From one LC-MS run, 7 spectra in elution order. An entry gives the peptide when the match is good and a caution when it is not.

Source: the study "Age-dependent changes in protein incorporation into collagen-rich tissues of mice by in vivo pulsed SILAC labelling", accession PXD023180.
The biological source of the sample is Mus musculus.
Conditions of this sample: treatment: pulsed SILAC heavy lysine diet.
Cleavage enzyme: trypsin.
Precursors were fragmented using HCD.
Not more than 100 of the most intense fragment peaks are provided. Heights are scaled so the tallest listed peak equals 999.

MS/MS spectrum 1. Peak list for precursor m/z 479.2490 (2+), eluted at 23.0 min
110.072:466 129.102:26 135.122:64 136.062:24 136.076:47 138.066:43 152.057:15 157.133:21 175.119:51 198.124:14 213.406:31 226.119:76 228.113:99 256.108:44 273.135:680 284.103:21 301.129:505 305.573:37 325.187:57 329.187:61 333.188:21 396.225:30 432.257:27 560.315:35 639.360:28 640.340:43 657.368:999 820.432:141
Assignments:
| m/z | ion |
|---|---|
| 175.119 | y1 +R |
| 333.188 | y3 +AS |
| 432.257 | y4 +V |
| 560.315 | y5 +Q |
| 657.368 | y6 +P |
| 329.187 | y6 2+ |
| 820.432 | y7 +Y |
| 301.129 | b2 +HY |
| 639.360 | y6-H2O |
| 640.340 | y6-NH3 |
| 273.135 | a2 |
| 198.124 | PQ-CO internal |
| 226.119 | PQ internal |
| 325.187 | PQV internal |
| 396.225 | PQVA internal |
| 110.072 | imm(H) |
| 136.076 | imm(Y) |
Best candidate: HYPQVASR (99%)
Molecular formula: C42H64N14O12
Calculated monoisotopic mass: 956.4828 Da
Protein: Matrix extracellular phosphoglycoprotein (Mepe, Q8K4L6)
Specificity: one end was not made by the enzyme
Order not fixed by the main ion series: A6-S7

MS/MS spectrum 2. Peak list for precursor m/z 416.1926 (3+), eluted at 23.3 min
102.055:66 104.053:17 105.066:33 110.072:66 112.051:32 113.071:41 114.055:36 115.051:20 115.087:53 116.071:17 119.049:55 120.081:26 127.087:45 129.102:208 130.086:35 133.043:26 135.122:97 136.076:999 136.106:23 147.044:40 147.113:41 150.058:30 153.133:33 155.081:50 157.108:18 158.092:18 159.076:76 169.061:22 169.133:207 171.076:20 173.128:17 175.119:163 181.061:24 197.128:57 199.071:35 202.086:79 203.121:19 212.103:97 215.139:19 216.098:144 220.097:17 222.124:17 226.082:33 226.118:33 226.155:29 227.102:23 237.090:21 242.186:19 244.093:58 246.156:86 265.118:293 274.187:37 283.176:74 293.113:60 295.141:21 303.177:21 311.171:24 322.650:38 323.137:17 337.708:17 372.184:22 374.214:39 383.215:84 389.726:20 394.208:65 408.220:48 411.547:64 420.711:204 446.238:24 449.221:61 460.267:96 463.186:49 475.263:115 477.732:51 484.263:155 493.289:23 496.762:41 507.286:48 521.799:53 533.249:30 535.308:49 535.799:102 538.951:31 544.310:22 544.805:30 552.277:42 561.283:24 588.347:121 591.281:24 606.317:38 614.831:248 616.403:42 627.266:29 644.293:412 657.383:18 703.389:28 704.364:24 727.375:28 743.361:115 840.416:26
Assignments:
| m/z | ion |
|---|---|
| 175.119 | y1 +R |
| 246.156 | y2 +A |
| 383.215 | y3 +H |
| 484.263 | y4 +T |
| 644.293 | y5 +C(+57.02) |
| 322.650 | y5 2+ |
| 743.361 | y6 +V |
| 372.184 | y6 2+ |
| 840.416 | y7 +P |
| 420.711 | y7 2+ |
| 449.221 | y8 2+ +G |
| 477.732 | y9 2+ +G |
| 293.113 | b2 +YE |
| 157.108 | y1-H2O |
| 158.092 | y1-NH3 |
| 627.266 | y5-NH3 |
| 533.249 | y10-H2O 2+ |
| 265.118 | a2 |
| 115.051 | GG internal |
| 127.087 | GP-CO internal |
| 155.081 | GP internal |
| 169.133 | PV-CO internal |
| 197.128 | PV internal |
| 212.103 | GGP internal |
| 226.082 | EGG-H2O internal |
| 244.093 | EGG internal |
| 311.171 | GGPV internal |
| 102.055 | imm(E) |
| 110.072 | imm(H) |
| 133.043 | imm(C(cam)) |
| 136.076 | imm(Y) |
Best candidate: YEGGPVC(+57.02)THAR (99%)
Molecular formula: C52H79N17O17S
Calculated monoisotopic mass: 1245.5561 Da
Protein: Ryanodine receptor 1 (Ryr1, E9PZQ0)
Specificity: one end was not made by the enzyme
Order not fixed by the main ion series: Y1-E2

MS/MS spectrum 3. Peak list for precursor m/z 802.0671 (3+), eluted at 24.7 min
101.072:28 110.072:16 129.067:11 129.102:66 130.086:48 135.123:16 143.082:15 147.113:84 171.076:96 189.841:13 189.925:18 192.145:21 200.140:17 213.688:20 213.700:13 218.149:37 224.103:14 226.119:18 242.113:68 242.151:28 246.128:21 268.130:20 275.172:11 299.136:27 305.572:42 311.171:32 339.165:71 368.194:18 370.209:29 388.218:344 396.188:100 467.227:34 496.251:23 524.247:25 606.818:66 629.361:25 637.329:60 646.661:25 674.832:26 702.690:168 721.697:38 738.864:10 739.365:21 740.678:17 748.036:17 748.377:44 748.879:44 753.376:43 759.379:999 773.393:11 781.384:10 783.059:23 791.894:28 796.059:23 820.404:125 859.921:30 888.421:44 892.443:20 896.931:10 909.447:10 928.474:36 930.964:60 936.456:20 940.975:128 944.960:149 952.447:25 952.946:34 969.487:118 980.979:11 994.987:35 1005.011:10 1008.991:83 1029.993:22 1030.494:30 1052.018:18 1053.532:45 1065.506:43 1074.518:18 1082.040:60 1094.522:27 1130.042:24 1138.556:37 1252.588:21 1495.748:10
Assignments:
| m/z | ion |
|---|---|
| 147.113 | y1 +K |
| 218.149 | y2 +A |
| 275.172 | y3 +G |
| 388.218 | y4 +P(+15.99) |
| 629.361 | y7 +AGL |
| 928.474 | y10 +P(+15.99)GE |
| 606.818 | y13 2+ +AGR |
| 1495.748 | y16 +PGE |
| 748.377 | y16 2+ |
| 791.894 | y17 2+ +S |
| 820.404 | y18 2+ +G |
| 940.975 | y20 2+ +P(+15.99)K |
| 969.487 | y21 2+ +G |
| 1005.011 | y22 2+ +A |
| 1053.532 | y23 2+ +P |
| 1082.040 | y24 2+ +G |
| 721.697 | y24 3+ |
| 1138.556 | y25 2+ +P(+15.99) |
| 759.379 | y25 3+ |
| 783.059 | y26 3+ +A |
| 129.067 | b2 +GA |
| 242.113 | b3 +P(+15.99) |
| 299.136 | b4 +G |
| 396.188 | b5 +P |
| 467.227 | b6 +A |
| 524.247 | b7 +G |
| 909.447 | b11 |
| 738.864 | b17 2+ |
| 888.421 | b20 2+ +P(+15.99)GE |
| 952.447 | b22 2+ +AG |
| 1008.991 | b23 2+ +L |
| 1065.506 | b24 2+ +P(+15.99) |
| 129.102 | y1-H2O |
| 130.086 | y1-NH3 |
| 200.140 | y2-H2O |
| 370.209 | y4-H2O |
| 739.365 | y16-H2O 2+ |
| 1130.042 | y25-NH3 2+ |
| 224.103 | b3-H2O |
| 101.072 | a2 |
| 368.194 | a5 |
| 496.251 | a7 |
| 796.059 | prec-H2O 3+ |
| 143.082 | P(+15.99)G-CO internal |
| 171.076 | P(+15.99)G internal |
| 226.119 | GPA internal |
| 242.151 | P(+15.99)K internal |
| 268.130 | P(+15.99)GP internal |
| 339.165 | AP(+15.99)GP internal |
| 748.879 | y16 2+ 13C |
| 952.946 | b22 2+ 13C |
Best candidate: GAP(+15.99)GPAGP(+15.99)KGSPGEAGRP(+15.99)GEAGLP(+15.99)GAK (75%)

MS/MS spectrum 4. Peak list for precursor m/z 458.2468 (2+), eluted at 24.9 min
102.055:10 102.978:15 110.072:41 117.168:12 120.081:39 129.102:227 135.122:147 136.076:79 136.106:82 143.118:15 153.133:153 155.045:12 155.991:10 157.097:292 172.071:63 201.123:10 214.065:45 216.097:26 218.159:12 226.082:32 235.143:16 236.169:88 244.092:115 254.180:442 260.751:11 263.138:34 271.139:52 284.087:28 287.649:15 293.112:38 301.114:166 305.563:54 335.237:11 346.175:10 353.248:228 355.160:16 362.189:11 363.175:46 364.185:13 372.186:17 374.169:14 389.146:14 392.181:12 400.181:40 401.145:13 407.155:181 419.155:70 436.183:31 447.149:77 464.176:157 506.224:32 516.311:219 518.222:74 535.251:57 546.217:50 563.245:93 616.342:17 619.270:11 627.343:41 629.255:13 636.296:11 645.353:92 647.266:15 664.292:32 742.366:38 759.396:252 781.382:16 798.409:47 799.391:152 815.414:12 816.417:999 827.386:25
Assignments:
| m/z | ion |
|---|---|
| 153.133 | y1 +K(+6.02) |
| 254.180 | y2 +T |
| 353.248 | y3 +V |
| 516.311 | y4 +Y |
| 645.353 | y5 +E |
| 759.396 | y6 +N |
| 816.417 | y7 +G |
| 157.097 | b2 +VG |
| 271.139 | b3 +N |
| 400.181 | b4 +E |
| 563.245 | b5 +Y |
| 135.122 | y1-H2O |
| 136.106 | y1-NH3 |
| 236.169 | y2-H2O |
| 335.237 | y3-H2O |
| 627.343 | y5-H2O |
| 742.366 | y6-NH3 |
| 798.409 | y7-H2O |
| 799.391 | y7-NH3 |
| 546.217 | b5-NH3 |
| 129.102 | a2 |
| 372.186 | a4 |
| 535.251 | a5 |
| 172.071 | GN internal |
| 201.123 | VT internal |
| 216.097 | NE-CO internal |
| 226.082 | NE-H2O internal |
| 235.143 | YV-CO internal |
| 244.092 | NE internal |
| 263.138 | YV internal |
| 293.112 | EY internal |
| 301.114 | GNE internal |
| 346.175 | YVT-H2O internal |
| 364.185 | YVT internal |
| 374.169 | EYV-H2O internal |
| 389.146 | NEY-H2O internal |
| 392.181 | EYV internal |
| 407.155 | NEY internal |
| 464.176 | GNEY internal |
| 506.224 | NEYV internal |
| 102.055 | imm(E) |
| 136.076 | imm(Y) |
Best candidate: VGNEYVTK(+6.02) (99%)
Molecular formula: C34[13C]6H64N10O14
Calculated monoisotopic mass: 914.4805 Da
Order not fixed by the main ion series: none

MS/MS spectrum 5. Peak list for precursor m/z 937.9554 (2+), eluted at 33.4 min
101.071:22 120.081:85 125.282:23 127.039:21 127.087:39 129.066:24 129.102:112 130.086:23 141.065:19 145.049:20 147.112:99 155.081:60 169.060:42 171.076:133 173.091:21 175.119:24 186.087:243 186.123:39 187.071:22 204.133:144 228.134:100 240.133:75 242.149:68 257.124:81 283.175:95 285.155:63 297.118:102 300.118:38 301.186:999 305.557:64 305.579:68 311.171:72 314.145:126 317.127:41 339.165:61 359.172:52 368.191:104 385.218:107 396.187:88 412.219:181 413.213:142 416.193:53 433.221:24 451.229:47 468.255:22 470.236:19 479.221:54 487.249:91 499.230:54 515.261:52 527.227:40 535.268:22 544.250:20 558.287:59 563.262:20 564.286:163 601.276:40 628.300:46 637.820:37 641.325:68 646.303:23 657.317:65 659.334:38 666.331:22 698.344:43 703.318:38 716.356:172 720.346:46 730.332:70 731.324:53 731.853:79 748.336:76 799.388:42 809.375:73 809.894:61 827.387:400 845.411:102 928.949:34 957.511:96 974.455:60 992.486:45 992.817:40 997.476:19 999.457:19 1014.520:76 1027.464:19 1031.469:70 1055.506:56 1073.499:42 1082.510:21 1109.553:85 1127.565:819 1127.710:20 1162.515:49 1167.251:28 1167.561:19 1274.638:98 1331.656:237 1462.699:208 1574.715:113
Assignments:
| m/z | ion |
|---|---|
| 147.112 | y1 +K |
| 204.133 | y2 +G |
| 301.186 | y3 +P |
| 487.249 | y5 +GE |
| 558.287 | y6 +A |
| 659.334 | y7 +T |
| 716.356 | y8 +G |
| 1014.520 | y11 +GP(+15.99)K |
| 1127.565 | y12 +P(+15.99) |
| 564.286 | y12 2+ |
| 1274.638 | y13 +F |
| 637.820 | y13 2+ |
| 1331.656 | y14 +G |
| 666.331 | y14 2+ |
| 1462.699 | y15 +M |
| 731.853 | y15 2+ |
| 809.894 | y17 2+ +GV |
| 845.411 | y18 2+ +A |
| 186.087 | b2 +GQ |
| 257.124 | b3 +A |
| 314.145 | b4 +G |
| 413.213 | b5 +V |
| 544.250 | b6 +M |
| 601.276 | b7 +G |
| 748.336 | b8 +F |
| 1574.715 | b17 |
| 129.102 | y1-H2O |
| 130.086 | y1-NH3 |
| 186.123 | y2-H2O |
| 283.175 | y3-H2O |
| 412.219 | y4-H2O |
| 641.325 | y7-H2O |
| 698.344 | y8-H2O |
| 1109.553 | y12-H2O |
| 169.060 | b2-NH3 |
| 297.118 | b4-NH3 |
| 396.187 | b5-NH3 |
| 527.227 | b6-NH3 |
| 730.332 | b8-H2O |
| 827.387 | b18-H2O 2+ |
| 385.218 | a5 |
| 720.346 | a8 |
| 928.949 | prec-H2O 2+ |
| 127.087 | PG-CO internal |
| 129.066 | AG internal |
| 155.081 | PG internal |
| 171.076 | P(+15.99)G internal |
| 173.091 | TA internal |
| 187.071 | GE internal |
| 228.134 | AGV internal |
| 242.149 | P(+15.99)K internal |
| 359.172 | AGVM internal |
| 101.071 | imm(Q) |
| 120.081 | imm(F) |
Best candidate: GQAGVMGFP(+15.99)GP(+15.99)KGTAGEPGK (75%)

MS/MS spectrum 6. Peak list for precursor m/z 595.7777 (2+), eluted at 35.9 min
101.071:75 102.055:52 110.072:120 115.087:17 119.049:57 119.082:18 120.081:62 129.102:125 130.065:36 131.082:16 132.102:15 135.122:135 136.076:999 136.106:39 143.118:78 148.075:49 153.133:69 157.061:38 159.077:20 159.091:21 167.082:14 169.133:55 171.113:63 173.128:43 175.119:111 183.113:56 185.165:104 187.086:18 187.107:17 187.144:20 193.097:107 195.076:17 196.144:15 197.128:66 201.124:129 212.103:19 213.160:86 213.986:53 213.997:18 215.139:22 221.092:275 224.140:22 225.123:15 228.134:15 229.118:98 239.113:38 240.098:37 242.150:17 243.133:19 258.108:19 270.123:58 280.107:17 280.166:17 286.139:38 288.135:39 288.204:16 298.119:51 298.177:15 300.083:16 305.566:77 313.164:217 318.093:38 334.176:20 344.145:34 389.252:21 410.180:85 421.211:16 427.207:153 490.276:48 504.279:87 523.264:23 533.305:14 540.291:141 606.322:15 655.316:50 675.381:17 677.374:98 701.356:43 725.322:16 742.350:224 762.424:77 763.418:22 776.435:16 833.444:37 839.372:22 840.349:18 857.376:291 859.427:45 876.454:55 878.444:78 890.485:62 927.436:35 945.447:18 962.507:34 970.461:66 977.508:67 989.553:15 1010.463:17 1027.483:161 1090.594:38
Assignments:
| m/z | ion |
|---|---|
| 153.133 | y1 +K(+6.02) |
| 313.164 | y2 +C(+57.02) |
| 427.207 | y3 +N |
| 540.291 | y4 +L |
| 655.316 | y5 +D |
| 742.350 | y6 +S |
| 857.376 | y7 +D |
| 970.461 | y8 +L |
| 1027.483 | y9 +G |
| 221.092 | b2 +YG |
| 334.176 | b3 +L |
| 135.122 | y1-H2O |
| 136.106 | y1-NH3 |
| 410.180 | y3-NH3 |
| 523.264 | y4-NH3 |
| 725.322 | y6-NH3 |
| 839.372 | y7-H2O |
| 840.349 | y7-NH3 |
| 1010.463 | y9-NH3 |
| 193.097 | a2 |
| 143.118 | GL-CO internal |
| 171.113 | GL internal |
| 201.124 | LD-CO internal |
| 228.134 | LN internal |
| 229.118 | LD internal |
| 286.139 | GLD internal |
| 300.083 | DSD-H2O internal |
| 318.093 | DSD internal |
| 136.076 | imm(Y) |
Best candidate: YGLDSDLNC(+57.02)K(+6.02) (99%)
Molecular formula: C43[13C]6H77N13O19S
Calculated monoisotopic mass: 1189.5381 Da
Order not fixed by the main ion series: none

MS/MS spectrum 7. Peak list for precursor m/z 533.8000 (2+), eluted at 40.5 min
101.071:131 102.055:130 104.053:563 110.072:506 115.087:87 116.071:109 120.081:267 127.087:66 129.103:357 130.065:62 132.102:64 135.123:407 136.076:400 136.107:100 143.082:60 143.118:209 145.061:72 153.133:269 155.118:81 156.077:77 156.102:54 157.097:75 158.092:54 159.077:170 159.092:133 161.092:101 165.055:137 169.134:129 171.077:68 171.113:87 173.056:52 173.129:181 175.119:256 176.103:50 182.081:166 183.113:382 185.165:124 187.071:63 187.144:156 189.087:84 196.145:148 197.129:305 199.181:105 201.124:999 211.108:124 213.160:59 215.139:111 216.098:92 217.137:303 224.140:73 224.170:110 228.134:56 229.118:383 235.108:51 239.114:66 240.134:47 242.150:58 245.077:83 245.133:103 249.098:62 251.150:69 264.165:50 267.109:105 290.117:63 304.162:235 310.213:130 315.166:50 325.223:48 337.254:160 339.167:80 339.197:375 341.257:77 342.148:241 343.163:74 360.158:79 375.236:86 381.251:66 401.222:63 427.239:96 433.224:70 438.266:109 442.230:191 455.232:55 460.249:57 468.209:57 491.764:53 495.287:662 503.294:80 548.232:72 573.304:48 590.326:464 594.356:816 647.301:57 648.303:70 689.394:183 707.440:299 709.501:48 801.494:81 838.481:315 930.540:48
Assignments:
| m/z | ion |
|---|---|
| 153.133 | y1 +K(+6.02) |
| 339.197 | y3 +GE |
| 438.266 | y4 +V |
| 495.287 | y5 +G |
| 594.356 | y6 +V |
| 707.440 | y7 +I |
| 838.481 | y8 +M |
| 229.118 | b2 +EV |
| 360.158 | b3 +M |
| 135.123 | y1-H2O |
| 136.107 | y1-NH3 |
| 264.165 | y2-H2O |
| 211.108 | b2-H2O |
| 342.148 | b3-H2O |
| 455.232 | b4-H2O |
| 102.055 | a1 |
| 201.124 | a2 |
| 343.163 | GVGE internal |
| 401.222 | MIVG internal |
| 104.053 | imm(M) |
Best candidate: EVMIVGVGEK(+6.02) (99%)
Molecular formula: C40[13C]6H81N11O15S
Calculated monoisotopic mass: 1065.5836 Da
Protein: ATP synthase F(1) complex subunit gamma, mitochondrial (Atp5f1c, Q91VR2)
Order not fixed by the main ion series: E1-V2, G8-E9